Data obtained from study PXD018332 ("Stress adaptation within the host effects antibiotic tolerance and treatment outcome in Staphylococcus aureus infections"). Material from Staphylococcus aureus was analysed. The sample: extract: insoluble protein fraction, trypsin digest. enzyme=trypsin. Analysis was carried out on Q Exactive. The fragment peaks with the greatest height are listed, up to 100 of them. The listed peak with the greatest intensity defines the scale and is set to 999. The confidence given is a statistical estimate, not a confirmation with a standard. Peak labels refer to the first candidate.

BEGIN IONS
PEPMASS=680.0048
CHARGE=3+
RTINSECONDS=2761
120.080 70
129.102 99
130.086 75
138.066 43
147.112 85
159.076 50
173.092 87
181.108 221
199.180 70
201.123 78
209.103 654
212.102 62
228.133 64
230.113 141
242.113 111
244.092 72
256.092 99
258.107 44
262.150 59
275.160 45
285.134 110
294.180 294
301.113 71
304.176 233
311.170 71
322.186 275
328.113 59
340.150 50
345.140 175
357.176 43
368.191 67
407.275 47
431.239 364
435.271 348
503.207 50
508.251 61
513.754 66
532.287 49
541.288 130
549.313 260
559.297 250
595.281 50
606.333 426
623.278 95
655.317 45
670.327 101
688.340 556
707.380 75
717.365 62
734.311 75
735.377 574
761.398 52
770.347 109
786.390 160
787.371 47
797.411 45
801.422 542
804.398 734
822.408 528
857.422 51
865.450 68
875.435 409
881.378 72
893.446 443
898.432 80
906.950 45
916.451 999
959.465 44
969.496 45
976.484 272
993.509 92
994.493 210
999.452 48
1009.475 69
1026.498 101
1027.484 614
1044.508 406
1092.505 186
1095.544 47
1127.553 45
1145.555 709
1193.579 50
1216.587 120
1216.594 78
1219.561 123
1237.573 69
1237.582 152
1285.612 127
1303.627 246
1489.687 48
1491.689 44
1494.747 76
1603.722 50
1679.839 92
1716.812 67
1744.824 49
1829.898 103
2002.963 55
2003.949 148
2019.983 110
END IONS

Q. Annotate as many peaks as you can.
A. 147.11 (y1), 294.18 (y2), 431.24 (y3), 559.30 (y4), 688.34 (y5), 801.42 (y6), 916.45 (y7), 1044.51 (y8), 1145.56 (y9), 1216.59 (y10), 1303.63 (y11), 1489.69 (y13), 1603.72 (y14), 1716.81 (y15), 1829.90 (y16), 209.10 (b2), 322.19 (b3), 435.27 (b4), 549.31 (b5), 275.16 (b5²⁺), 606.33 (b6), 735.38 (b7), 368.19 (b7²⁺), 822.41 (b8), 893.45 (b9), 994.49 (b10), 1237.58 (b12), 1744.82 (b16), 129.10 (y1-H2O), 130.09 (y1-NH3), 541.29 (y4-H2O), 670.33 (y5-H2O), 898.43 (y7-H2O), 1026.50 (y8-H2O), 1027.48 (y8-NH3), 513.75 (y8-H2O²⁺), 1127.55 (y9-H2O), 1285.61 (y11-H2O), 304.18 (b3-H2O), 532.29 (b5-NH3), 717.37 (b7-H2O), 875.44 (b9-H2O), 976.48 (b10-H2O), 1219.56 (b12-H2O), 181.11 (a2), 407.28 (a4), 707.38 (a7), 865.45 (a9), 159.08 (int SA), 173.09 (int AT), 212.10 (int TQ-H2O), 228.13 (int LN), 230.11 (int TQ), 244.09 (int QD), 258.11 (int EQ), 285.13 (int HF), 301.11 (int NGE), 345.14 (int TQD), 357.18 (int QDI), 508.25 (int IEQH), 120.08 (immonium F)

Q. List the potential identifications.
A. HALLNGESATQDIEQHFK
How sure: firm, 99%
Lower-ranked matches: none

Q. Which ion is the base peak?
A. m/z 916.451 is assigned as y7, that is, the last 7 residues (DIEQHFK), charge 1+.

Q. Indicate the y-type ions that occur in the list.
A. y1, y2, y3, y4, y5, y6, y7, y8, y9, y10, y11, y13, y14, y15 and y16.